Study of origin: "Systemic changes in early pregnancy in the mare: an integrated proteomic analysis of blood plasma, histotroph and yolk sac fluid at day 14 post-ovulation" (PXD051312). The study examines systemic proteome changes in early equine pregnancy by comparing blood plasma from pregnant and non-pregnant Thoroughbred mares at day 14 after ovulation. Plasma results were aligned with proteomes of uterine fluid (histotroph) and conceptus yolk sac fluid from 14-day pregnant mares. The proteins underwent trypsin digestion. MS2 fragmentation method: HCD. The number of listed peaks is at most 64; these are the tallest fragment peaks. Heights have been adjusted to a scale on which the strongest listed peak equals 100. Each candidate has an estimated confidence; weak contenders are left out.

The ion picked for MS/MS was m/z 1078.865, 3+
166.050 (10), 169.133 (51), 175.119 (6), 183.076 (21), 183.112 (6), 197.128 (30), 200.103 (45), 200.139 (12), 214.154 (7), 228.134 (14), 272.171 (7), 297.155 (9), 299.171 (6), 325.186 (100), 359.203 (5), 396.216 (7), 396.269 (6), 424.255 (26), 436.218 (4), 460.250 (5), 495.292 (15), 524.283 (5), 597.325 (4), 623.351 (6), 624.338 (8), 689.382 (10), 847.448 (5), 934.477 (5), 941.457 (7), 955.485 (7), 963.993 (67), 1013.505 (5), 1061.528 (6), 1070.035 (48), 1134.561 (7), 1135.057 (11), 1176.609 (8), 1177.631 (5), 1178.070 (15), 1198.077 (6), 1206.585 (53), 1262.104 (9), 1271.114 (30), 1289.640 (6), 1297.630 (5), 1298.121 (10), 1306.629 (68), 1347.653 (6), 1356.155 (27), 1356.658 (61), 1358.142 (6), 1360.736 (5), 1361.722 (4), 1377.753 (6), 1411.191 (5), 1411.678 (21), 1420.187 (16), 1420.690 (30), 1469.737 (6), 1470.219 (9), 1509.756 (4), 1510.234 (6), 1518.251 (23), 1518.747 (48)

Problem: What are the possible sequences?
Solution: AQPVQVAEGSEPDSFWEALGGKATYRTSPR
Reliability: 99%

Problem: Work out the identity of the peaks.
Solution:
- internal-QPV, 325.186
- y24++, 1306.629
- y17++, 963.993
- y25++ isotope, 1356.658
- y22++, 1206.585
- internal-PV-CO, 169.133
- y28++ isotope, 1518.747
- y19++, 1070.035
- b2, 200.103
- y26++ isotope, 1420.690
- y23++, 1271.114
- internal-PV, 197.128
- y25++, 1356.155
- internal-PVQV, 424.255
- y28++, 1518.251
- b2-NH3, 183.076
- y26-NH3++, 1411.678
- y26++, 1420.187
- b23++, 1178.070
- internal-PVQVA, 495.292
- internal-VQ, 228.134
- internal-KA, 200.139
- y20++ isotope, 1135.057
- y13++, 689.382
- y24-NH3++, 1298.121
- b3, 297.155
- y23-H2O++, 1262.104
- y11-NH3, 1176.609
- internal-PVQVAE, 624.338
- y17-NH3++, 955.485
- y20++, 1134.561
- y2, 272.171
- b4, 396.216
- internal-QVA, 299.171
- y25-NH3++, 1347.653
- y27++, 1469.737
- y19-NH3++, 1061.528
- b6, 623.351
- y1, 175.119
- y13, 1377.753
- y22-NH3++, 1198.077
- y24-H2O++, 1297.630
- y26-H2O++, 1411.191
- y8-NH3, 934.477
- y13-NH3, 1360.736
- y3, 359.203
- y4, 460.250
- b5, 524.283
- y11++, 597.325
- y28-NH3++, 1509.756